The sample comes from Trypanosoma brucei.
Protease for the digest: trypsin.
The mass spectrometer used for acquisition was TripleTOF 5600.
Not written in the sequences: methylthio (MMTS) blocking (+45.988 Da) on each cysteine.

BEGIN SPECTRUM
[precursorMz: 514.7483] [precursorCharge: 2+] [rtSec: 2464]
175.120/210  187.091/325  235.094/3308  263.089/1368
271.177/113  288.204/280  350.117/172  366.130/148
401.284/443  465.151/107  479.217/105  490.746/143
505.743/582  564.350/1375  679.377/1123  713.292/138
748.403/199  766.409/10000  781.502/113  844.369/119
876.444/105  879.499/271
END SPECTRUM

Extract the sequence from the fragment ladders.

In neutral form, the 2+ precursor at m/z 514.7483 has a mass of 1027.482 Da.

The y ions, taken from the C-terminus, build up from water plus a proton (19.018):
y1 175.120: +156.102 = R
y2 288.204: +113.084 = L/I
y3 401.284: +113.080 = L/I
y4 564.350: +163.066 = Y
y5 679.377: +115.027 = D
y6 766.409: +87.032 = S
y7 879.499: +113.090 = L/I
MH+ - last y ion: 148.99 = C(+45.99)

b series, read from the N-terminus, starting from a proton (1.007):
b2 263.089: +262.082 = a gap that may be C(+45.99) + L/I, or D + F, or D + M(+15.99), or M + M (this step gives no order)
b3 350.117: +87.028 = S
b4 465.151: +115.034 = D

Peptide: CLSDYLIR | calculated mass: 1027.483 Da. The masses do not tell L from I, so that choice is not read from the ladders.

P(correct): 0.99
Peak identities: 766.409 is y6+; 235.094 is a2+; 564.350 is y4+; 263.089 is b2+; 679.377 is y5+; 505.743 is p-H2O++; 401.284 is y3+; 288.204 is y2+; 879.499 is y7+; 175.120 is y1+; 748.403 is y6-H2O+; 350.117 is b3+; 366.130 is internal SDY; 271.177 is y2-NH3+; 465.151 is b4+; 479.217 is internal LSDY